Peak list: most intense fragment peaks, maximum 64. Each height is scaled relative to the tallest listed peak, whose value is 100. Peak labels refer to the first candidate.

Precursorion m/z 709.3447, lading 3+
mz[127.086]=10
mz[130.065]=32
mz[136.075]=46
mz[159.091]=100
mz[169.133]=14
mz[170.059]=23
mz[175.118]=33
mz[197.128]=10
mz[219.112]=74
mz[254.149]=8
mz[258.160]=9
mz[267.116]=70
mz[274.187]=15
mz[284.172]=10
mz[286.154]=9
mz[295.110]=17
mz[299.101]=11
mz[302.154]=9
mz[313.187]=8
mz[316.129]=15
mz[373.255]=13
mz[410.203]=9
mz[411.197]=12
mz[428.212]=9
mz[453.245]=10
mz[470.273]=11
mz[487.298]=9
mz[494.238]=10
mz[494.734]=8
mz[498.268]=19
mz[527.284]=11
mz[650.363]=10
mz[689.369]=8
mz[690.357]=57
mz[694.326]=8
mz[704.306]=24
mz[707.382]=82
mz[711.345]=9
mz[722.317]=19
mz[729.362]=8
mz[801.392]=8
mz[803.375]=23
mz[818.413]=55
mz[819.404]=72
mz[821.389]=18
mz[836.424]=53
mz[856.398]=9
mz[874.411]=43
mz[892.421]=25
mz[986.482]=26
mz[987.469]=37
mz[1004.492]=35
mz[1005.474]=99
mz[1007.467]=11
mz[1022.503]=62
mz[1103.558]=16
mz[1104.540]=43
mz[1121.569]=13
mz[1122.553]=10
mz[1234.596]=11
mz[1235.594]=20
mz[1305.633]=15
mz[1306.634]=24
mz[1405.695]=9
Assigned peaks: nothing assigned
Top hit: unidentified

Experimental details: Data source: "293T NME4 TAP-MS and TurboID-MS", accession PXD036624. The sample analysed here came from Homo sapiens. Sample details: strain: HEK293T; material: cells; treatment: bait: NME4. The digest was prepared with trypsin. These are HCD spectra acquired on Q Exactive HF.